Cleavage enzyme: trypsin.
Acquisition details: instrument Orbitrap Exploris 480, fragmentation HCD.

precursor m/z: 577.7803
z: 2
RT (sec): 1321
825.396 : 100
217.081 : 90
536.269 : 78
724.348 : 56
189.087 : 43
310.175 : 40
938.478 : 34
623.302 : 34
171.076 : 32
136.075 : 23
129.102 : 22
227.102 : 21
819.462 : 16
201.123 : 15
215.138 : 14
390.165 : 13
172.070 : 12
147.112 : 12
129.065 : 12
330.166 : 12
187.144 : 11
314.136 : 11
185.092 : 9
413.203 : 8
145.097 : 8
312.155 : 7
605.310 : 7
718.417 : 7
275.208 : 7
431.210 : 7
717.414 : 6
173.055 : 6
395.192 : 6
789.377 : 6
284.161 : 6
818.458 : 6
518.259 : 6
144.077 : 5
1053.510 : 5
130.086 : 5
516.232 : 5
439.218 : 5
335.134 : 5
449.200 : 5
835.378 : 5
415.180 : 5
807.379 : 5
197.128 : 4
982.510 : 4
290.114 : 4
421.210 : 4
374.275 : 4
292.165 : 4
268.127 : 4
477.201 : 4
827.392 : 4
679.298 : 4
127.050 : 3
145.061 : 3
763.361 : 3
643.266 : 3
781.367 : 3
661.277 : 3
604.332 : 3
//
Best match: TDITTSPEYK - 0.99
Mods: none; Elemental formula: C50H79N11O20; Calculated mass: 1153.5503 Da; Precursor mass error: -3.7 ppm; Matched intensity: 75%; Observed mass: 1153.546 Da; Residues the ladder does not order: none
Identified fragments: y1-H2O+ (129.102), y1-NH3+ (130.086), Imm-Y (136.075), y1+ (147.112), internal-SP (185.092), internal-IT-CO (187.144), a2+ (189.087), internal-IT-H2O (197.128), internal-IT (215.138), b2+ (217.081), internal-PE (227.102), y2-H2O+ (292.165), y2+ (310.175), y5++ (312.155), internal-SPE (314.136), b3+ (330.166), internal-PEY (390.165), y7++ (413.203), internal-TSPE (415.180), y3-H2O+ (421.210), b4+ (431.210), y3+ (439.218), y4-H2O+ (518.259), y4+ (536.269), y5+ (623.302), y6+ (724.348), y7-H2O+ (807.379), y7+ (825.396), y8+ (938.478), y9+ (1053.510)
Likely also present: NGYTLDDVKK (2+, m/z 576.80): b2+ (172.070), y2+ (275.208), b3+ (335.134), y3+ (374.275), y5+ (604.332), y6+ (717.414), y7+ (818.458)